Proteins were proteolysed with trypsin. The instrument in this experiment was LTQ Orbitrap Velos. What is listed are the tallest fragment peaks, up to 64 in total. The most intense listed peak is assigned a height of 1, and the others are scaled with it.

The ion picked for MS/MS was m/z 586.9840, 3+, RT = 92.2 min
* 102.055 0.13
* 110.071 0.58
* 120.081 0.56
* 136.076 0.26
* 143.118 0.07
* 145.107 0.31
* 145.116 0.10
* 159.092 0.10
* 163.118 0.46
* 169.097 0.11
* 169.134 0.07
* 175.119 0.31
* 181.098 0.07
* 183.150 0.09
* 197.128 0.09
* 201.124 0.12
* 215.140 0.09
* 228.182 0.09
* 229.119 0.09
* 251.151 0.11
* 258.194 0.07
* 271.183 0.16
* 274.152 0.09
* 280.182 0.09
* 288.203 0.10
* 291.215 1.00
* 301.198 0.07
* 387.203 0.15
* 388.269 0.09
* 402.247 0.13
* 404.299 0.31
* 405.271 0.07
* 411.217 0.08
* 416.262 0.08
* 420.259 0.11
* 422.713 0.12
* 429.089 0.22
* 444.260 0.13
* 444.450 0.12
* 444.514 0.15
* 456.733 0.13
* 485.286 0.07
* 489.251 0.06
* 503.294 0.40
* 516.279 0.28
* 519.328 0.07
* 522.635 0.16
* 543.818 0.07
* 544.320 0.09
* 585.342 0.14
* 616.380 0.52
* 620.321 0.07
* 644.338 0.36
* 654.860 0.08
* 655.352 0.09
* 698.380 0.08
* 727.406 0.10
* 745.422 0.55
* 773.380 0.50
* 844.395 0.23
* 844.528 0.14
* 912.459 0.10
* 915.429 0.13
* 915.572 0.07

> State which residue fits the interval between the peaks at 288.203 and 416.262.
The distance between the peaks is 128.059, which fits the residue mass of glutamine (Q), 128.059.

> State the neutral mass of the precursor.
Subtract 1.00728 from the m/z and multiply the result by 3: 1757.930 Da.

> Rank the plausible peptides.
[iTRAQ4plex]-EIEQEAAVELSQLR, probability 0.99

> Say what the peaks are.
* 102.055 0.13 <imm(E)>
* 110.071 0.58 <unassigned>
* 120.081 0.56 <unassigned>
* 136.076 0.26 <unassigned>
* 143.118 0.07 <unassigned>
* 145.107 0.31 <unassigned>
* 145.116 0.10 <unassigned>
* 159.092 0.10 <unassigned>
* 163.118 0.46 <unassigned>
* 169.097 0.11 <unassigned>
* 169.134 0.07 <unassigned>
* 175.119 0.31 <y1>
* 181.098 0.07 <unassigned>
* 183.150 0.09 <unassigned>
* 197.128 0.09 <unassigned>
* 201.124 0.12 <unassigned>
* 215.140 0.09 <unassigned>
* 228.182 0.09 <unassigned>
* 229.119 0.09 <unassigned>
* 251.151 0.11 <unassigned>
* 258.194 0.07 <unassigned>
* 271.183 0.16 <unassigned>
* 274.152 0.09 <b1>
* 280.182 0.09 <unassigned>
* 288.203 0.10 <y2>
* 291.215 1.00 <unassigned>
* 301.198 0.07 <unassigned>
* 387.203 0.15 <unassigned>
* 388.269 0.09 <unassigned>
* 402.247 0.13 <unassigned>
* 404.299 0.31 <unassigned>
* 405.271 0.07 <unassigned>
* 411.217 0.08 <unassigned>
* 416.262 0.08 <y3>
* 420.259 0.11 <unassigned>
* 422.713 0.12 <unassigned>
* 429.089 0.22 <unassigned>
* 444.260 0.13 <unassigned>
* 444.450 0.12 <unassigned>
* 444.514 0.15 <unassigned>
* 456.733 0.13 <unassigned>
* 485.286 0.07 <y4-H2O>
* 489.251 0.06 <unassigned>
* 503.294 0.40 <y4>
* 516.279 0.28 <b3>
* 519.328 0.07 <unassigned>
* 522.635 0.16 <unassigned>
* 543.818 0.07 <unassigned>
* 544.320 0.09 <unassigned>
* 585.342 0.14 <unassigned>
* 616.380 0.52 <y5>
* 620.321 0.07 <unassigned>
* 644.338 0.36 <b4>
* 654.860 0.08 <unassigned>
* 655.352 0.09 <unassigned>
* 698.380 0.08 <unassigned>
* 727.406 0.10 <y6-H2O>
* 745.422 0.55 <y6>
* 773.380 0.50 <b5>
* 844.395 0.23 <unassigned>
* 844.528 0.14 <unassigned>
* 912.459 0.10 <unassigned>
* 915.429 0.13 <unassigned>
* 915.572 0.07 <unassigned>

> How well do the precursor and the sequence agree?
We calculate m/z 586.9833, so the error is +1.2 ppm.